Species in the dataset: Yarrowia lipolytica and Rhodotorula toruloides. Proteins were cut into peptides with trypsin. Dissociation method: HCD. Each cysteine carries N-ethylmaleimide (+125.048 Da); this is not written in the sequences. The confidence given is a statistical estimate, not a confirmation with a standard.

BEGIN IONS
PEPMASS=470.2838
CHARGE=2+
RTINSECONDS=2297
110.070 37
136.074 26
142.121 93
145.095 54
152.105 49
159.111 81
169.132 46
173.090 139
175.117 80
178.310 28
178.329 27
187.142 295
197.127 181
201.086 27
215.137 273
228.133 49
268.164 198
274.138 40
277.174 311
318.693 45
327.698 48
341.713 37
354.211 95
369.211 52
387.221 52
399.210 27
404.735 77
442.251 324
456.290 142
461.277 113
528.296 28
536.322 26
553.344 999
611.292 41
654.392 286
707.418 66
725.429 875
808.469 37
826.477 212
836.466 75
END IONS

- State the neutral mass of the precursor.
  It comes to 938.553 Da, via (m/z − 1.00728) × 2.

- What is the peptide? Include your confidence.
  #1 LTATPPIAR (99%)

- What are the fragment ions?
  145.095 [TA-CO internal], 173.090 [TA internal], 175.117 [y1], 187.142 [a2], 197.127 [b2-H2O], 215.137 [b2], 268.164 [b3-H2O], 274.138 [TAT internal], 277.174 [y5^2+], 318.693 [y6-H2O^2+], 327.698 [y6^2+], 354.211 [y7-H2O^2+], 369.211 [b4-H2O], 387.221 [b4], 404.735 [y8-H2O^2+], 456.290 [y4], 461.277 [precursor-H2O^2+], 536.322 [y5-NH3], 553.344 [y5], 654.392 [y6], 707.418 [y7-H2O], 725.429 [y7], 808.469 [y8-H2O], 826.477 [y8]

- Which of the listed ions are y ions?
  y1, y4, y5, y6, y7 and y8.

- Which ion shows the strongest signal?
  The peak at m/z 553.344 is assigned to y5, which represents the last 5 residues (PPIAR), charge 1+.

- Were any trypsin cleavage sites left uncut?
  No missed cleavages.

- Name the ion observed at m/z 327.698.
  Ion: y6^2+. m/z: 327.698. Corresponds to the last 6 residues (TPPIAR), charge 2+.